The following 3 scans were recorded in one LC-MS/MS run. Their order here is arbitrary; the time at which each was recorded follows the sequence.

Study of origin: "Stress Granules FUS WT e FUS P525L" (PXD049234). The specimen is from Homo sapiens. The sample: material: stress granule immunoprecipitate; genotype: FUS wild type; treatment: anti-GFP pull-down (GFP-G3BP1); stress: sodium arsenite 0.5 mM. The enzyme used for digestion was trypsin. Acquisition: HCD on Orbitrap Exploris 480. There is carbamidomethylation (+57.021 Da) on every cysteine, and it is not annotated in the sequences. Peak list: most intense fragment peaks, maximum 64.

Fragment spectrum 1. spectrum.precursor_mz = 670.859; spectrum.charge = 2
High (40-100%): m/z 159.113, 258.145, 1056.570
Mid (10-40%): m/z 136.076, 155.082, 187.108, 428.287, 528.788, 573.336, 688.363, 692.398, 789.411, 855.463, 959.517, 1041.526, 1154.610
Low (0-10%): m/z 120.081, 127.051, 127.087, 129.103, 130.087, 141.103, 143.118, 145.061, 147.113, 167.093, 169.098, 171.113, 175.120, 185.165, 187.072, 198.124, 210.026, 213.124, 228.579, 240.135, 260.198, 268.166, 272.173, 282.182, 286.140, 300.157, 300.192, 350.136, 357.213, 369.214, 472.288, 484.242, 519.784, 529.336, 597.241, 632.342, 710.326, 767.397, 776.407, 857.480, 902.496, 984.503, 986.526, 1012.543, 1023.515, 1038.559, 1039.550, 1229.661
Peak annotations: 129.103 [y1-H2O]; 130.087 [y1-NH3]; 136.076 [Y immonium]; 147.113 [y1]; 159.113 [a2]; 169.098 [b2-H2O]; 187.108 [b2]; 260.198 [y2]; 282.182 [b3-H2O]; 300.157 [internal-LGE]; 300.192 [b3]; 350.136 [internal-GEY]; 357.213 [b4]; 428.287 [y4]; 484.242 [y8-NH3^2]; 529.336 [y5]; 692.398 [y6]; 855.463 [y7]; 984.503 [y8]; 1023.515 [y9-H2O]; 1041.526 [y9]; 1154.610 [y10]
Proposed peptide: SVLGEYYTPALK
How sure: 0.99
Elution time: 29.6 minutes

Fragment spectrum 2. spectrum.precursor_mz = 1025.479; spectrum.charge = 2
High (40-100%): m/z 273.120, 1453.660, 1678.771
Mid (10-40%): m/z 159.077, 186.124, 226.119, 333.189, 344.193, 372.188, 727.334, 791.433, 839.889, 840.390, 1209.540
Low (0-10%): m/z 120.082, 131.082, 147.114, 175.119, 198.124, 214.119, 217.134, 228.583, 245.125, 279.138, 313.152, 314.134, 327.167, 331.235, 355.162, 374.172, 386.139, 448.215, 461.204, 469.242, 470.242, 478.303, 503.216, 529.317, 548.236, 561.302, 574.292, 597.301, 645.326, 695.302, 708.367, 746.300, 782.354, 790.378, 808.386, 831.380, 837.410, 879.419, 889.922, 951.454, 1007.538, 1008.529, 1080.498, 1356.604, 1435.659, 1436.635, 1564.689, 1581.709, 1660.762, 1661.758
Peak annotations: 120.082 [F immonium]; 131.082 [a2]; 159.077 [b2]; 175.119 [y1]; 186.124 [internal-NV-CO]; 198.124 [internal-PQ-CO]; 214.119 [internal-NV]; 226.119 [internal-PQ]; 245.125 [a3]; 273.120 [b3]; 333.189 [y3]; 344.193 [a4]; 355.162 [b4-NH3]; 372.188 [b4]; 374.172 [internal-PFE]; 448.215 [y4]; 469.242 [b5]; 470.242 [internal-PQPF]; 503.216 [internal-PFEE]; 561.302 [y5]; 597.301 [b6]; 708.367 [y6]; 727.334 [y12^2]; 746.300 [internal-PFEENE]; 782.354 [y13-H2O^2]; 831.380 [y14-NH3^2]; 837.410 [y7]; 839.889 [y14^2]; 840.390 [y14^2 iso1]; 951.454 [y8]; 1080.498 [y9]; 1209.540 [y10]; 1356.604 [y11]; 1435.659 [y12-H2O]; 1436.635 [y12-NH3]; 1453.660 [y12]; 1564.689 [y13-NH3]; 1581.709 [y13]; 1660.762 [y14-H2O]; 1661.758 [y14-NH3]; 1678.771 [y14]
Proposed peptide: SANVPQPFEENEFIDASR
How sure: 0.99
Elution time: 31.9 minutes

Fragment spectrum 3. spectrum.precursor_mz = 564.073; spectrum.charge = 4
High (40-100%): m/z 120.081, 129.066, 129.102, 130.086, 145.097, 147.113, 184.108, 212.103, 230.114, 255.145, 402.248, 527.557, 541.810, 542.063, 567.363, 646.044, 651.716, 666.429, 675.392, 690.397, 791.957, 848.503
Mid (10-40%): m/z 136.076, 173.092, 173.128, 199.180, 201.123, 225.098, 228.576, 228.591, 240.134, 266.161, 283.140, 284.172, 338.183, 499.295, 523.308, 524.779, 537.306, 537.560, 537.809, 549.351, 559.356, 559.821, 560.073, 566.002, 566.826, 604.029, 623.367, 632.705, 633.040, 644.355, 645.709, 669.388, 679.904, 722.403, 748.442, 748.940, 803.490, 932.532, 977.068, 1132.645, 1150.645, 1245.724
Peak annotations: 129.066 [b2]; 129.102 [y1-H2O]; 130.086 [y1-NH3]; 145.097 [internal-TA-CO]; 147.113 [y1]; 173.092 [internal-TA]; 173.128 [internal-SL-CO]; 201.123 [internal-SL]; 212.103 [b3-H2O]; 225.098 [internal-SH]; 230.114 [b3]; 266.161 [y2-H2O]; 283.140 [b4-H2O]; 284.172 [y2]; 338.183 [internal-LSH]; 402.248 [y7^2]; 499.295 [y13^3]; 523.308 [y9^2]; 559.821 [prec-NH3^4]; 560.073 [prec-NH3^4 iso1]; 566.002 [y15^3]; 566.826 [y10^2]; 567.363 [y5]; 623.367 [y11^2]; 632.705 [y17^3]; 633.040 [y17^3 iso1]; 651.716 [y18^3]; 666.429 [y6]; 675.392 [y19^3]; 679.904 [y12^2]; 748.442 [y13^2]; 748.940 [y13^2 iso1]; 791.957 [y14^2]; 803.490 [y7]; 848.503 [y15^2]; 932.532 [y8]; 977.068 [y18^2]; 1132.645 [y10]; 1245.724 [y11]
Proposed peptide: AGTAGSLLSHLLSLEHVGILHK
How sure: 0.99
Elution time: 45.3 minutes